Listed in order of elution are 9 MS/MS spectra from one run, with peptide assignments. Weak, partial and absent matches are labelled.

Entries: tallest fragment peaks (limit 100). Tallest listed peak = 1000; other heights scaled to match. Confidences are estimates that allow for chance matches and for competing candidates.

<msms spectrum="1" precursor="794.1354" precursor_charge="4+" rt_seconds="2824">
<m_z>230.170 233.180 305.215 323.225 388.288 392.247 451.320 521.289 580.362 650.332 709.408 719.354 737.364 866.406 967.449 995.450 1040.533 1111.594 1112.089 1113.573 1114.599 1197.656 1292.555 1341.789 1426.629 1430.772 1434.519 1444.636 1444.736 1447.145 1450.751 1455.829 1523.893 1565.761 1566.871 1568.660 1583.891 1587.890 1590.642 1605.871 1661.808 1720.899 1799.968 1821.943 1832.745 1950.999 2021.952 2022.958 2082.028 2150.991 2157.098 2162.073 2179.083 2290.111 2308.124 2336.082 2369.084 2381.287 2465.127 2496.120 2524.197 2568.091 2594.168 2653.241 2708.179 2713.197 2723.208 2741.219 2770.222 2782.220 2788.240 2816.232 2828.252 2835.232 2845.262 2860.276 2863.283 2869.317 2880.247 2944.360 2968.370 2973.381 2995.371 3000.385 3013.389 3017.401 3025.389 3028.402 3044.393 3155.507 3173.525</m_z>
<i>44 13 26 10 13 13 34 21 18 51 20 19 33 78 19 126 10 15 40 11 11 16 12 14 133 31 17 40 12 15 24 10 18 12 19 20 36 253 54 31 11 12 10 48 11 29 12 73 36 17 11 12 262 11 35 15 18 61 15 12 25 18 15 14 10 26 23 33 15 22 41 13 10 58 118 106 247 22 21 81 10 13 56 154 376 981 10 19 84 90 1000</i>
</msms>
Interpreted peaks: 451.320 [y(1)] | 580.362 [y(2)] | 709.408 [y(3)] | 1341.789 [y(6)] | 1455.829 [y(7)] | 1583.891 [y(8)] | 1799.968 [y(10)] | 1950.999 [y(11)] | 2082.028 [y(12)] | 2179.083 [y(13)] | 2308.124 [y(14)] | 2524.197 [y(16)] | 2653.241 [y(17)] | 392.247 [b(1)] | 521.289 [b(2)] | 650.332 [b(3)] | 737.364 [b(4)] | 866.406 [b(5)] | 995.450 [b(6)] | 1590.642 [b(11)] | 1832.745 [b(13)] | 2336.082 [b(15)] | 2465.127 [b(16)] | 2594.168 [b(17)] | 2723.208 [b(18)] | 1566.871 [y(8)-NH3] | 2162.073 [y(13)-NH3] | 2290.111 [y(14)-H2O] | 719.354 [b(4)-H2O] | 967.449 [a(6)] | 3173.525 [precursor] | 305.215 [cleaved tag]
Ranking:
- [+304.2071]-SEESEEPMETDQNAK[+304.2071]EEEK[+304.2071] with a sodium ion in place of a proton (+21.982 Da) (unlocalised) | fairly high

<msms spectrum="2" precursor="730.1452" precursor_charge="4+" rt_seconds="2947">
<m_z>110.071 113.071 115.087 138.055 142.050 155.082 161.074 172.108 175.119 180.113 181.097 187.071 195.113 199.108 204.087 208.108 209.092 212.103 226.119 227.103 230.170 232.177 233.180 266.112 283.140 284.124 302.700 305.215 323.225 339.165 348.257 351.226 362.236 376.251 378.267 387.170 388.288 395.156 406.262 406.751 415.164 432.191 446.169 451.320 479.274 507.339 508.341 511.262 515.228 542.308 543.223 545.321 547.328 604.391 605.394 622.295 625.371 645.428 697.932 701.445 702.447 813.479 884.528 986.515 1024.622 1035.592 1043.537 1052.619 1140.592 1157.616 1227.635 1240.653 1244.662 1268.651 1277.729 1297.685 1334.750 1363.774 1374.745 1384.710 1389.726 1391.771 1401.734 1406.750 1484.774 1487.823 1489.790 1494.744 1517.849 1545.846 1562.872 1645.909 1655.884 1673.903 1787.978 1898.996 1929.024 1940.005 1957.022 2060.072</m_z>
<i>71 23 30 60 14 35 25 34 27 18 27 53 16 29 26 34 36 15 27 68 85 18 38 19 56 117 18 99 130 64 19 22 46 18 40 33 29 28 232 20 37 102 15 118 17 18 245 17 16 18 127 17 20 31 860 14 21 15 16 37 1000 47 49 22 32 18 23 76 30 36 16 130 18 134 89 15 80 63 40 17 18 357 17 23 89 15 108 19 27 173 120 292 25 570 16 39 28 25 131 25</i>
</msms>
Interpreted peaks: 451.320 [y(1)] | 508.341 [y(2)] | 605.394 [y(3)] | 702.447 [y(4)] | 1244.662 [y(9)] | 406.262 [b(1)] | 884.528 [b(5)] | 1052.619 [b(7)] | 1277.729 [b(9)] | 1334.750 [b(10)] | 1391.771 [b(11)] | 1545.846 [b(13)] | 1673.903 [b(14)] | 1957.022 [b(17)] | 813.479 [y(5)-NH3] | 1227.635 [y(9)-NH3] | 1035.592 [b(7)-NH3] | 1374.745 [b(11)-NH3] | 1655.884 [b(14)-H2O] | 1940.005 [b(17)-NH3] | 378.267 [a(1)] | 1024.622 [a(7)] | 1363.774 [a(11)] | 1517.849 [a(13)] | 1645.909 [a(14)] | 1929.024 [a(17)] | 155.082 [GP internal] | 187.071 [Q[+0.9840]G internal] | 195.113 [PP internal] | 199.108 [PQ[+0.9840]-CO internal] | 212.103 [GGP internal] | 226.119 [PQ internal] | 227.103 [PQ[+0.9840] internal] | 283.140 [PQG internal] | 284.124 [PQ[+0.9840]G internal] | 415.164 [PQ[+0.9840]GM internal] | 446.169 [Q[+0.9840]GMQ internal] | 479.274 [PPQR internal] | 543.223 [PQ[+0.9840]GMQ internal] | 305.215 [cleaved tag]
Ranking:
- [+304.2071]-TPPQRPAPQGGPGQPQ[+0.9840]GMQPPGK[+304.2071] | medium
- [+304.2071]-TPPQRPAPQGGPGQPQGMQ[+0.9840]PPGK[+304.2071] | very low
Positional isomers that this scan does not fully resolve.

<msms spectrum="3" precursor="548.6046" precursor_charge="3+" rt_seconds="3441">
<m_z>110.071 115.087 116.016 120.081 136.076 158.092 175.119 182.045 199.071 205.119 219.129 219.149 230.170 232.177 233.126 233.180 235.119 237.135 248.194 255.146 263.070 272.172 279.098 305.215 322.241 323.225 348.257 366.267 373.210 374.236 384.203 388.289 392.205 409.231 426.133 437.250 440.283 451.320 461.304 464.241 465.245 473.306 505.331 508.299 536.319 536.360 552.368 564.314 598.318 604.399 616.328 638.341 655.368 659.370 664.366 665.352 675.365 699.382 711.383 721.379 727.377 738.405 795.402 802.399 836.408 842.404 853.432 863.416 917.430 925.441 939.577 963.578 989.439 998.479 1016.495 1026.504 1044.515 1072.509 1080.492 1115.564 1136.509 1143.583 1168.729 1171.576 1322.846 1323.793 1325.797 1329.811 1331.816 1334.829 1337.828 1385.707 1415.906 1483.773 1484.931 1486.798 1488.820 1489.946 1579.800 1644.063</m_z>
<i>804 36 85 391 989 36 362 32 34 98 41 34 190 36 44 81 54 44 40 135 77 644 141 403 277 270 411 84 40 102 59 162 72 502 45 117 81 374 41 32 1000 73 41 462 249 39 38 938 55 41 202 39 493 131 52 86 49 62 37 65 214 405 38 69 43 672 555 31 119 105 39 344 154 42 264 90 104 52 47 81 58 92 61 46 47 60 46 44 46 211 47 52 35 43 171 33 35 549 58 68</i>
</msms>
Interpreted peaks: 175.119 [y(1)] | 272.172 [y(2)] | 409.231 [y(3)] | 205.119 [y(3)²⁺] | 508.299 [y(4)] | 655.368 [y(5)] | 802.399 [y(6)] | 917.430 [y(7)] | 1080.492 [y(8)] | 465.245 [b(1)] | 564.314 [b(2)] | 727.377 [b(3)] | 842.404 [b(4)] | 989.439 [b(5)] | 1136.509 [b(6)] | 158.092 [y(1)-NH3] | 255.146 [y(2)-NH3] | 392.205 [y(3)-NH3] | 638.341 [y(5)-NH3] | 738.405 [y(6)-CH4SO] | 853.432 [y(7)-CH4SO] | 1016.495 [y(8)-CH4SO] | 1115.564 [y(9)-CH4SO] | 925.441 [b(5)-CH4SO] | 1072.509 [b(6)-CH4SO] | 1171.576 [b(7)-CH4SO] | 437.250 [a(1)] | 536.319 [a(2)] | 699.382 [a(3)] | 235.119 [HP internal] | 237.135 [VH internal] | 263.070 [DM[+15.9949] internal] | 279.098 [YD internal] | 384.203 [FVH internal] | 426.133 [YDM[+15.9949] internal] | 110.071 [Imm-H] | 120.081 [Imm-F] | 136.076 [Imm-Y] | 305.215 [cleaved tag]
Ranking:
- [+304.2071]-C[+57.0215]VYDM[+15.9949]FVHPR | high
Elemental formula: C67[13C]7H111N17[15N]2O19S2 | Calculated mass: 1642.7921 Da

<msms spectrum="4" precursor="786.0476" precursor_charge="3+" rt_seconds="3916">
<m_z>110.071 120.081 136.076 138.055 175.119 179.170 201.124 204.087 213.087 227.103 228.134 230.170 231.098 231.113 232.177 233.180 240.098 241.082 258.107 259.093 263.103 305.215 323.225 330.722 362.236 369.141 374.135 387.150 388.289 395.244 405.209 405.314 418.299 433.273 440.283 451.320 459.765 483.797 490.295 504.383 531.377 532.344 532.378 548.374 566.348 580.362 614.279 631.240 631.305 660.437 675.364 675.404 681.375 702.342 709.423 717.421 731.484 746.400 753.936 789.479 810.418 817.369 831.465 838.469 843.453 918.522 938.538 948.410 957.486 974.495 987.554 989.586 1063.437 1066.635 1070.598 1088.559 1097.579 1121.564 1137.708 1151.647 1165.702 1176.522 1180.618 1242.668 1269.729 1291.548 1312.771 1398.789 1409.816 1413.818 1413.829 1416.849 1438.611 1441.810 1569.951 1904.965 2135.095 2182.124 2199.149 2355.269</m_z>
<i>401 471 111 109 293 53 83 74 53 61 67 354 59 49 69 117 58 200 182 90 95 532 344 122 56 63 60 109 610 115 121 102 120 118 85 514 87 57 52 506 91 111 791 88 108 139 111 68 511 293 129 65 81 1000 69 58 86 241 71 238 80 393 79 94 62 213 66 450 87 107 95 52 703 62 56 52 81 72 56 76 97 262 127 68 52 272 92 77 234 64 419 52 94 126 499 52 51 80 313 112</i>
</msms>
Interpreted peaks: 175.119 [y(1)] | 405.209 [y(3)] | 631.305 [y(5)] | 702.342 [y(6)] | 817.369 [y(7)] | 948.410 [y(8)] | 1063.437 [y(9)] | 1176.522 [y(10)] | 1291.548 [y(11)] | 1438.611 [y(12)] | 532.378 [b(2)] | 660.437 [b(3)] | 330.722 [b(3)²⁺] | 789.479 [b(4)] | 395.244 [b(4)²⁺] | 918.522 [b(5)] | 459.765 [b(5)²⁺] | 1180.618 [b(7)] | 614.279 [y(5)-NH3] | 405.314 [a(1)] | 504.383 [a(2)] | 213.087 [ET-H2O internal] | 227.103 [PE internal] | 228.134 [VQ internal] | 231.098 [ET internal] | 240.098 [QE-H2O internal] | 241.082 [EE-H2O internal] | 258.107 [QE internal] | 259.093 [EE internal] | 263.103 [FD internal] | 369.141 [QEE-H2O internal] | 387.150 [QEE internal] | 120.081 [Imm-F] | 305.215 [cleaved tag]
Ranking:
- K[+304.2071]VQEEFDIDMDAPETER | high
Elemental formula: C94[13C]7H159N23[15N]2O37S | Calculated mass: 2355.1225 Da

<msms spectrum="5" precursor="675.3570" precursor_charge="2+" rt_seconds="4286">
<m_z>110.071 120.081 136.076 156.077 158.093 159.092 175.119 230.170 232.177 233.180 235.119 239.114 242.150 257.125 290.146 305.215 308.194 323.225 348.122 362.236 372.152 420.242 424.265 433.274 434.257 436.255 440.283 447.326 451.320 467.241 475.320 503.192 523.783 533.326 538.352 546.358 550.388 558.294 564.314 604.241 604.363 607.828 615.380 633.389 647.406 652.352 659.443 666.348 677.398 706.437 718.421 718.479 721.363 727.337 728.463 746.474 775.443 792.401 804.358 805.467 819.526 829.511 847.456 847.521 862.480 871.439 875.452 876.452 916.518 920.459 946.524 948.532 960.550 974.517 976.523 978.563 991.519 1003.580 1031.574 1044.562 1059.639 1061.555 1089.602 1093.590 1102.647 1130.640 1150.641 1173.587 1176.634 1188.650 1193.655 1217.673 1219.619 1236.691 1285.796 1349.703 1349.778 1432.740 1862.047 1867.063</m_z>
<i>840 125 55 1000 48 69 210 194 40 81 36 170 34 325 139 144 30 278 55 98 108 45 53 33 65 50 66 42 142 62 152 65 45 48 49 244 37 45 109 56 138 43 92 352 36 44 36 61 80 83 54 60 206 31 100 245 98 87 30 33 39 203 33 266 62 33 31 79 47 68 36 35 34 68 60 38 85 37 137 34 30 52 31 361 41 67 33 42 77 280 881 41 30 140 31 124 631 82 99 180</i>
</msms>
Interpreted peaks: 156.077 [y(1)] | 257.125 [y(2)] | 372.152 [y(3)] | 503.192 [y(4)] | 604.241 [y(5)] | 804.358 [y(7)] | 362.236 [b(1)] | 475.320 [b(2)] | 546.358 [b(3)] | 633.389 [b(4)] | 746.474 [b(5)] | 847.521 [b(6)] | 978.563 [b(7)] | 1093.590 [b(8)] | 239.114 [y(2)-H2O] | 615.380 [b(4)-H2O] | 728.463 [b(5)-H2O] | 829.511 [b(6)-H2O] | 960.550 [b(7)-H2O] | 1176.634 [b(9)-H2O] | 447.326 [a(2)] | 718.479 [a(5)] | 819.526 [a(6)] | 666.348 [precursor-H2O²⁺] | 1349.703 [precursor] | 348.122 [TMD internal] | 110.071 [Imm-H] | 305.215 [cleaved tag]
Ranking:
- [+304.2071]-GIASLTMDTH | high
Elemental formula: C51[13C]7H97N13[15N]2O19S | Calculated mass: 1348.6981 Da

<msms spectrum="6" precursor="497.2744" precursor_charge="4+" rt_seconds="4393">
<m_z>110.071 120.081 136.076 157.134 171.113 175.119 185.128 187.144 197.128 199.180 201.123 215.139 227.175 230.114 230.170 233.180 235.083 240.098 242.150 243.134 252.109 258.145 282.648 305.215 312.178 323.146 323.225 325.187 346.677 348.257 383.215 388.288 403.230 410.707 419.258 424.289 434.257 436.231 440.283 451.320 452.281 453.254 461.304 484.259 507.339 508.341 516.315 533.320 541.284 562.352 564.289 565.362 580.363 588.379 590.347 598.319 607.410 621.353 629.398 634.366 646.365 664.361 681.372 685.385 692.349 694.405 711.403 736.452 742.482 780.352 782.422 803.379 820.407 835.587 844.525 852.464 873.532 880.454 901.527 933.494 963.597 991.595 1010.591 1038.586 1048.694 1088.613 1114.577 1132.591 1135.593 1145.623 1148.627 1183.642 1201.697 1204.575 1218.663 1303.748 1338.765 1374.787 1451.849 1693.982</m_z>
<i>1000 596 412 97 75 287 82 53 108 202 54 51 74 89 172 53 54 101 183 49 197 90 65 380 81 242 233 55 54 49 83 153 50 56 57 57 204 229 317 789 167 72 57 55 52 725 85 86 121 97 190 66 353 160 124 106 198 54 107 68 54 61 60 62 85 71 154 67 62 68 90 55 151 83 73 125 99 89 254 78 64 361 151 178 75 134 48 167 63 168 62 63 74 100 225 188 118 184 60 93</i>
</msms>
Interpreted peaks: 451.320 [y(1)] | 580.363 [y(2)] | 711.403 [y(3)] | 252.109 [b(2)] | 323.146 [b(3)] | 436.231 [b(4)] | 564.289 [b(5)] | 282.648 [b(5)²⁺] | 692.349 [b(6)] | 346.677 [b(6)²⁺] | 820.407 [b(7)] | 410.707 [b(7)²⁺] | 933.494 [b(8)] | 562.352 [y(2)-H2O] | 235.083 [b(2)-NH3] | 803.379 [b(7)-NH3] | 110.071 [Imm-H] | 305.215 [cleaved tag]
Ranking:
- NHALQQQLTQLMEK[+304.2071] | high
Elemental formula: C79[13C]7H145N23[15N]2O26S | Calculated mass: 1985.0689 Da

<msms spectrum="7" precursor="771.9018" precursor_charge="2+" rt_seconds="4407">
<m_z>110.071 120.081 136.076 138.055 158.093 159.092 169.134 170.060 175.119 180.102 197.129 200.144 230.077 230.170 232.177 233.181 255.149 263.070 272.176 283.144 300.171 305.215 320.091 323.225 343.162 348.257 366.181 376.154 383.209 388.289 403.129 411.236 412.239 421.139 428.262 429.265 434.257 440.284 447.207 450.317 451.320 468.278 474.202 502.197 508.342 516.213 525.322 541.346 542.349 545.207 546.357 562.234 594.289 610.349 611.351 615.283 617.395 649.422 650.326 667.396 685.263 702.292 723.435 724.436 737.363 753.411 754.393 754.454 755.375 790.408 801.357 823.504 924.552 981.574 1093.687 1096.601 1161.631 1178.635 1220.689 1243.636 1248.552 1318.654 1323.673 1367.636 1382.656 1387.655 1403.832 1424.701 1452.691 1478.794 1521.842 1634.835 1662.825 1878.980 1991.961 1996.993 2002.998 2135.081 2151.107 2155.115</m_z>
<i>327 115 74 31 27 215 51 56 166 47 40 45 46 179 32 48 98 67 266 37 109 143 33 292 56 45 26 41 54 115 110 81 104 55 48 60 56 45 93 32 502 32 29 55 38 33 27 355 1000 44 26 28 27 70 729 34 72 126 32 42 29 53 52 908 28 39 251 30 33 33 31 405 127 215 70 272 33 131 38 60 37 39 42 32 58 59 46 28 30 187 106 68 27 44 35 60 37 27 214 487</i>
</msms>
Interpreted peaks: 451.320 [y(1)] | 611.351 [y(2)] | 724.436 [y(3)] | 823.504 [y(4)] | 924.552 [y(5)] | 981.574 [y(6)] | 1096.601 [y(7)] | 1243.636 [y(8)] | 300.171 [b(2)] | 447.207 [b(3)] | 562.234 [b(4)] | 383.209 [b(3)-CH4SO] | 702.292 [b(6)-H2O] | 755.375 [b(7)-CH4SO] | 801.357 [b(7)-H2O] | 272.176 [a(2)] | 320.091 [M[+15.9949]DG internal] | 376.154 [LM[+15.9949]D internal] | 421.139 [M[+15.9949]DGT internal] | 159.092 [Imm-W] | 305.215 [cleaved tag]
Ranking:
- WLM[+15.9949]DGTVLC[+57.0215]K[+304.2071] | high
Elemental formula: C62[13C]7H112N14[15N]2O19S2 | Calculated mass: 1541.7907 Da

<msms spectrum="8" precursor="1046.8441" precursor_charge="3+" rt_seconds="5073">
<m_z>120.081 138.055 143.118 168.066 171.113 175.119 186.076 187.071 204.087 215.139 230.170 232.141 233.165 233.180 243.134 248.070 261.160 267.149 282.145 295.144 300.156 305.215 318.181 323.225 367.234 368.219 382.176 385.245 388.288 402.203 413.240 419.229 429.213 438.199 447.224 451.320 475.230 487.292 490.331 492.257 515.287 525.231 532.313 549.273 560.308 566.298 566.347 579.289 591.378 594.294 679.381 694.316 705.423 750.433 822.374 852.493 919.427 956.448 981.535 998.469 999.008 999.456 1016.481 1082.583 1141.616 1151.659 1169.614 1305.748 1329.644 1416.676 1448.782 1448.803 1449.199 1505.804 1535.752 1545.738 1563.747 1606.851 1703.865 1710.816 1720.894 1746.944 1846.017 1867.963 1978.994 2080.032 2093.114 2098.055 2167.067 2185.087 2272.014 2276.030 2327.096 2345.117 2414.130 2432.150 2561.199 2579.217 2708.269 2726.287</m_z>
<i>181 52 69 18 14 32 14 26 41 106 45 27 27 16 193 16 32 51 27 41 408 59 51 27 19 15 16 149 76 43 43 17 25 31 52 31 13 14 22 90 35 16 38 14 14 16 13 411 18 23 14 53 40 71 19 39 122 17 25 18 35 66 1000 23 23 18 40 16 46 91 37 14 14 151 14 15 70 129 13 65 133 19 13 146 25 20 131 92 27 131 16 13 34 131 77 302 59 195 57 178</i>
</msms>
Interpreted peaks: 175.119 [y(1)] | 232.141 [y(2)] | 492.257 [y(4)] | 579.289 [y(5)] | 694.316 [y(6)] | 822.374 [y(7)] | 919.427 [y(8)] | 1016.481 [y(9)] | 1448.782 [y(10)] | 1505.804 [y(11)] | 1606.851 [y(12)] | 1720.894 [y(13)] | 1867.963 [y(14)] | 999.008 [y(15)²⁺] | 2098.055 [y(16)] | 2185.087 [y(17)] | 2345.117 [y(18)] | 2432.150 [y(19)] | 2579.217 [y(20)] | 2726.287 [y(21)] | 243.134 [b(2)] | 300.156 [b(3)] | 413.240 [b(4)] | 560.308 [b(5)] | 475.230 [y(4)-NH3] | 998.469 [y(9)-H2O] | 999.456 [y(9)-NH3] | 1703.865 [y(13)-NH3] | 1978.994 [y(15)-H2O] | 2080.032 [y(16)-H2O] | 2167.067 [y(17)-H2O] | 2327.096 [y(18)-H2O] | 2414.130 [y(19)-H2O] | 2561.199 [y(20)-H2O] | 2708.269 [y(21)-H2O] | 282.145 [b(3)-H2O] | 215.139 [a(2)] | 385.245 [a(4)] | 532.313 [a(5)] | 143.118 [GI-CO internal] | 171.113 [GI internal] | 187.071 [EG internal] | 233.165 [IF-CO internal] | 248.070 [SC[+57.0215] internal] | 261.160 [IF internal] | 267.149 [FF-CO internal] | 295.144 [FF internal] | 318.181 [GIF internal] | 382.176 [FFS internal] | 438.199 [PPQD internal] | 447.224 [EGIF internal] | 490.331 [GK[+304.2071] internal] | 525.231 [PPQDS internal] | 591.378 [TGK[+304.2071] internal] | 705.423 [NTGK[+304.2071] internal] | 120.081 [Imm-F] | 305.215 [cleaved tag]
Ranking:
- LEGIFFSC[+57.0215]STEFNTGK[+304.2071]PPQDSPYGR | high
Elemental formula: C134[13C]7H209N33[15N]2O44S | Calculated mass: 3137.5089 Da

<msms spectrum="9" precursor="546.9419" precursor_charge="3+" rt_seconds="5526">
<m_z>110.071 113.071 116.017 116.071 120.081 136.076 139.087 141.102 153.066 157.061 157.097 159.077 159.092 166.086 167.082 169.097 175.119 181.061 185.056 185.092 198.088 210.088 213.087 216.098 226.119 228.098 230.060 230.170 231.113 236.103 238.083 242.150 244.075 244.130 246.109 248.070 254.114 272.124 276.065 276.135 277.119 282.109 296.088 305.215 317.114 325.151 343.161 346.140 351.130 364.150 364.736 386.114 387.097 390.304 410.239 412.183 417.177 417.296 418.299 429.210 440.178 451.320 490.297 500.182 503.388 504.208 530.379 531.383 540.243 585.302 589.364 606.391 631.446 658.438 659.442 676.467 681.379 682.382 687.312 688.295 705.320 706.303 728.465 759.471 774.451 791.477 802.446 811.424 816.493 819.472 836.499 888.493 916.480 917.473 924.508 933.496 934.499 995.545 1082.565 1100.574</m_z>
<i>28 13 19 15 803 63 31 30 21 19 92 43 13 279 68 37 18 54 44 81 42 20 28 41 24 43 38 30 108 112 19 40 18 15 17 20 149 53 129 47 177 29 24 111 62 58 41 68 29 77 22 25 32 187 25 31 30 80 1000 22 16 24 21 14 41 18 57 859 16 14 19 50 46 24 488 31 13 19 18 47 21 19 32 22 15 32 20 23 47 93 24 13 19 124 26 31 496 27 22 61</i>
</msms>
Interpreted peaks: 166.086 [y(1)] | 705.320 [y(7)] | 418.299 [b(1)] | 531.383 [b(2)] | 659.442 [b(3)] | 819.472 [b(4)] | 934.499 [b(5)] | 1100.574 [b(7)] | 276.135 [y(2)-H2O] | 277.119 [y(2)-NH3] | 364.150 [y(3)-NH3] | 687.312 [y(7)-H2O] | 688.295 [y(7)-NH3] | 802.446 [b(4)-NH3] | 917.473 [b(5)-NH3] | 1082.565 [b(7)-H2O] | 390.304 [a(1)] | 503.388 [a(2)] | 631.446 [a(3)] | 791.477 [a(4)] | 139.087 [PS[-18.0106]-CO internal] | 157.061 [S[-18.0106]S internal] | 159.077 [SA internal] | 167.082 [PS[-18.0106] internal] | 185.092 [DP-CO internal] | 198.088 [SQ-H2O internal] | 210.088 [S[-18.0106]SA-H2O internal] | 213.087 [DP internal] | 216.098 [SQ internal] | 228.098 [S[-18.0106]SA internal] | 236.103 [PS[-18.0106]S-H2O internal] | 242.150 [LQ internal] | 246.109 [SAS internal] | 248.070 [C[+57.0215]D-CO internal] | 254.114 [PS[-18.0106]S internal] | 276.065 [C[+57.0215]D internal] | 282.109 [DPS[-18.0106] internal] | 325.151 [PS[-18.0106]SA internal] | 412.183 [PS[-18.0106]SAS internal] | 540.243 [PS[-18.0106]SASQ internal] | 120.081 [Imm-F] | 305.215 [cleaved tag]
Ranking:
- [+304.2071]-LLQC[+57.0215]DPS[-18.0106]SASQF | low
- [+304.2071]-LLQC[+57.0215]DPSSAS[-18.0106]QF | very low
- [+304.2071]-LLQC[+57.0215]DPSS[-18.0106]ASQF | very low
Positional isomers that this scan does not fully resolve.

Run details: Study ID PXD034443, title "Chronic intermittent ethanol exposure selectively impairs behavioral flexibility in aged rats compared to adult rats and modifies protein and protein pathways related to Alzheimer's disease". The material is from Rattus norvegicus. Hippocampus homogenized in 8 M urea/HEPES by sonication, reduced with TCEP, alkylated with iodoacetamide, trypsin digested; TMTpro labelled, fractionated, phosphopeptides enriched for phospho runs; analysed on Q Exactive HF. Experimental condition: material: hippocampus; time: young adult (8 weeks old at start); tmt mix: ethanol gavage and water gavage rats; fraction: 2. Proteins were subjected to digestion with trypsin. Data were collected on Q Exactive HF.